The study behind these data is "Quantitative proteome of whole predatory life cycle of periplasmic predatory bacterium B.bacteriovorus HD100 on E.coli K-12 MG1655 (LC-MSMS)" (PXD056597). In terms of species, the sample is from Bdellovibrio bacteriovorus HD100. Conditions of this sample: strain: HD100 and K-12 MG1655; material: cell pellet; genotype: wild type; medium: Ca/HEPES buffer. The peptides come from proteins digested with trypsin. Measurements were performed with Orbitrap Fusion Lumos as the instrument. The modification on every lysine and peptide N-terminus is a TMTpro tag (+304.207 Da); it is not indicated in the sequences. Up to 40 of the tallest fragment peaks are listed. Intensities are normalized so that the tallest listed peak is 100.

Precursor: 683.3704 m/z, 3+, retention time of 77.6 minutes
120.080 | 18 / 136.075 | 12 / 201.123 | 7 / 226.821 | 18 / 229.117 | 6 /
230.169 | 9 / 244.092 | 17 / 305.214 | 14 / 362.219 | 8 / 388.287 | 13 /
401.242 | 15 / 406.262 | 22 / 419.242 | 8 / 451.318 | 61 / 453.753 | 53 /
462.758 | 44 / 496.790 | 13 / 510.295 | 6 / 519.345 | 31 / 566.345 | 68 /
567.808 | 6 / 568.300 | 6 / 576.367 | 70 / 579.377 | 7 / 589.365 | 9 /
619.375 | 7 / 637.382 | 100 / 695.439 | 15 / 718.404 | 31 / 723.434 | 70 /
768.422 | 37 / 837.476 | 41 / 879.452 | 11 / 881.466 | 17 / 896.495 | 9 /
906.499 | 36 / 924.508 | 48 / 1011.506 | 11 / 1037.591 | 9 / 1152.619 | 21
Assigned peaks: y1 = 451.318, y2 = 566.345, y3 = 637.382, y4 = 768.422, y6 = 1011.506, b1 = 406.262, b2 = 519.345, b3 = 576.367, b4 = 723.434, b5 = 837.476, b6 = 924.508, b7 = 1037.591, b8 = 1152.619, y3-H2O = 619.375, y5-NH3 = 879.452, b6-H2O = 906.499, a4 = 695.439, int SL = 201.123, int LD = 229.117, int DQ = 244.092, immonium F = 120.080, tag ion = 305.214
Ranking:
* TLGFNSLDQMADK	0.99
Modified residues: only the fixed ones; Theoretical neutral mass: 2047.0905 Da; Mass error: -0.6 ppm; Backbone bonds with an ion: 12 of 12; Protein match: Glycine dehydrogenase (decarboxylating) (gcvP, Q6MPZ6); Location: 30-42; Neutral mass: 2047.089 Da; Order not shown by the fragments: none